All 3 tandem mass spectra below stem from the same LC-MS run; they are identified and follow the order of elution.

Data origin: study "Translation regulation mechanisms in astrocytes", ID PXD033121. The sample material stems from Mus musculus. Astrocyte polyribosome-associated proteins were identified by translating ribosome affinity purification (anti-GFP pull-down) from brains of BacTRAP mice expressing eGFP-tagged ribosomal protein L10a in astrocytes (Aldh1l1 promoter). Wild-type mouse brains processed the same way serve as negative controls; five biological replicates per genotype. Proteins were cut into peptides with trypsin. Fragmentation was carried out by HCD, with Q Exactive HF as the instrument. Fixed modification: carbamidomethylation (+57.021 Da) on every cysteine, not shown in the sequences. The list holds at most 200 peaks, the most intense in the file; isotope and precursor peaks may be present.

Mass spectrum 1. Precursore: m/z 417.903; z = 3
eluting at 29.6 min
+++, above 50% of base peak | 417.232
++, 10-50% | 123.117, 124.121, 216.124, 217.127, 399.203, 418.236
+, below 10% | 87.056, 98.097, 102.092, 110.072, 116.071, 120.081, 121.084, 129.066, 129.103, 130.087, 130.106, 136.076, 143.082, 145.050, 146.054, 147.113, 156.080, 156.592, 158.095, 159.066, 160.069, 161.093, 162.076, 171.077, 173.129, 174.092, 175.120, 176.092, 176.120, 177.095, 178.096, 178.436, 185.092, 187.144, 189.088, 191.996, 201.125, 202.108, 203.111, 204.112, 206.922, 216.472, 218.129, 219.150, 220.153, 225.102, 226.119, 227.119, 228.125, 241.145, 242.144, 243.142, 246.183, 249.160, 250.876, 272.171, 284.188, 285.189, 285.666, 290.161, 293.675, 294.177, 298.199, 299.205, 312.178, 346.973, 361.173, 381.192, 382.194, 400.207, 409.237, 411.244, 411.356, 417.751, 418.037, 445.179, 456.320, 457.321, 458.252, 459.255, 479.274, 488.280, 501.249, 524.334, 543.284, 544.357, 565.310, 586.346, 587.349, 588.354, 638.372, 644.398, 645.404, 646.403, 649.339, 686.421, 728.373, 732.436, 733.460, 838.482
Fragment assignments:
175.12: y1 +R
312.18: y2 +H
156.59: y2(2+)
411.24: y3 +V
524.33: y4 +I
638.37: y5 +N
838.48: y7 +SL
488.28: y8(2+) +H
501.25: b4
728.37: b6 +LN
158.10: y1-17
479.27: y8-18(2+)
249.16: a2
87.06: immonium N
110.07: immonium H
136.08: immonium Y
What it could be:
#1 YLHSLNIVHR (probable)
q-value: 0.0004
Protein match: Serine/threonine-protein kinase DCLK1 (Dclk1, Q9JLM8)
Position in protein: 517-526
Stretches of unproven order: Y1-L2

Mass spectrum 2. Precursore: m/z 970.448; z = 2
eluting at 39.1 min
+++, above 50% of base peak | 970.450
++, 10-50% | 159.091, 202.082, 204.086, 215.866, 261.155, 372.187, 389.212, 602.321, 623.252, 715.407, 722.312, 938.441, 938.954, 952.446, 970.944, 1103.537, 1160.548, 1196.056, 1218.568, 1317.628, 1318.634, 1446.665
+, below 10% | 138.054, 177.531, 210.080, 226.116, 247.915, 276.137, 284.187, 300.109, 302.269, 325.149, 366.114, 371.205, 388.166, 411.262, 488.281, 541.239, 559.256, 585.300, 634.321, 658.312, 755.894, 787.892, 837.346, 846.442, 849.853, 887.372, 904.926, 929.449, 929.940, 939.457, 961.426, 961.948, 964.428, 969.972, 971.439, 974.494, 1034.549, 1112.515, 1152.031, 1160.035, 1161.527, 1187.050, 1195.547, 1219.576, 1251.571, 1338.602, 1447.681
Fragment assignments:
261.16: y2 +NK
389.21: y3 +Q
488.28: y4 +V
602.32: y5 +N
715.41: y6 +L
846.44: y7 +M
974.49: y8 +Q
1103.54: y9 +E
1218.57: y10 +D
1317.63: y11 +V
1446.67: y12 +E
787.89: y13(2+) +K
904.93: y15(2+) +SM(+15.99)
366.11: b3 +MSM(+15.99)
623.25: b5 +KE
722.31: b6 +V
837.35: b7 +D
372.19: y3-17
585.30: y5-17
938.44: precursor-64(2+)
961.43: precursor-18(2+)
961.95: precursor-17(2+)
970.45: precursor(2+)
276.14: int(M(+15.99)K)
970.94: precursor(2+) isotope
971.44: precursor(2+) 2nd isotope
1219.58: y10 isotope
1318.63: y11 isotope
What it could be:
#1 MSM(+15.99)KEVDEQMLNVQNK (probable)
#2 M(+15.99)SMKEVDEQMLNVQNK (unlikely)
The peaks do not settle the modification site.
Stretches of unproven order: S2-M3, N15-K16

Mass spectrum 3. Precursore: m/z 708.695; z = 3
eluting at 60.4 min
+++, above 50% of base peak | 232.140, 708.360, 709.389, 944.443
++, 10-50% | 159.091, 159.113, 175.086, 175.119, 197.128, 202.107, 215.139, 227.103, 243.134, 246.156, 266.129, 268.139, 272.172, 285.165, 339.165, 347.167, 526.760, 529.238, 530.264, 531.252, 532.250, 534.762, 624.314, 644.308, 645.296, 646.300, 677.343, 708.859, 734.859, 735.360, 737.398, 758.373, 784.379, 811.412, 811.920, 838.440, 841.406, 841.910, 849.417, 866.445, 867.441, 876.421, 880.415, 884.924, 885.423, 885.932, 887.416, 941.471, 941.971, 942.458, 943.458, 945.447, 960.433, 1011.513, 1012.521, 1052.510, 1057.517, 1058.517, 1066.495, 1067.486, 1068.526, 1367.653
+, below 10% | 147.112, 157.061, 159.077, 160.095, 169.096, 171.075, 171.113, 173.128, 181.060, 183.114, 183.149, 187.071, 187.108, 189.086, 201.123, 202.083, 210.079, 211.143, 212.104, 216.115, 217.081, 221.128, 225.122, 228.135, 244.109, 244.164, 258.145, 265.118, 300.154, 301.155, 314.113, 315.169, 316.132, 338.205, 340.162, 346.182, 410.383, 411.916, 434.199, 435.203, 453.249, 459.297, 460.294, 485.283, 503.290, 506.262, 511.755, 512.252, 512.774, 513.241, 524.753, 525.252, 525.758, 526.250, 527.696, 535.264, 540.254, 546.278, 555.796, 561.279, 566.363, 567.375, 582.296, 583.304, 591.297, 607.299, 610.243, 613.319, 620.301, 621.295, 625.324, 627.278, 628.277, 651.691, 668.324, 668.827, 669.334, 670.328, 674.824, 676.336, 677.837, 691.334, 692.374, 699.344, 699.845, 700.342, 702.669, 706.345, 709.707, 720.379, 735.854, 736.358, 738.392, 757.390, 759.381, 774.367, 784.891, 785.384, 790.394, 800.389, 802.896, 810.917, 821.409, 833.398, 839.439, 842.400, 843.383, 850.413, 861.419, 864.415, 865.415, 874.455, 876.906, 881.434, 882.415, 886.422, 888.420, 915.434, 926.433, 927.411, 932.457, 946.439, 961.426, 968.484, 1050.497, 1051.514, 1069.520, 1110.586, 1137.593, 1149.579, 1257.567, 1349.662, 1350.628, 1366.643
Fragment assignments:
175.12: y1 +R
246.16: y2 +A
503.29: y4 +KE
874.46: y7 +ELE
1011.51: y8 +H
506.26: y8(2+)
1110.59: y9 +V
555.80: y9(2+)
613.32: y10(2+) +D
677.34: y11(2+) +Q
734.86: y12(2+) +D
784.38: y13(2+) +V
841.41: y14(2+) +N
884.92: y15(2+) +S
941.47: y16(2+) +L
243.13: b2 +EL
485.28: y4-18
668.32: y11-18(2+)
668.83: y11-17(2+)
876.42: y15-17(2+)
932.46: y16-18(2+)
225.12: b2-18
338.21: b3-18
881.43: b8-18
882.42: b8-17
866.45: b15-18(2+)
215.14: a2
669.33: y11-17(2+) isotope
735.36: y12(2+) isotope
841.91: y14(2+) isotope
885.42: y15(2+) isotope
885.93: y15(2+) 2nd isotope
941.97: y16(2+) isotope
1012.52: y8 isotope
What it could be:
#1 ELLSNVDQDVHELEKEAR (probable)
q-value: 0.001
Protein match: Rho guanine nucleotide exchange factor 2 (Arhgef2, Q60875)
Position in protein: 425-442
Stretches of unproven order: E1-L2, E12-E14, K15-E16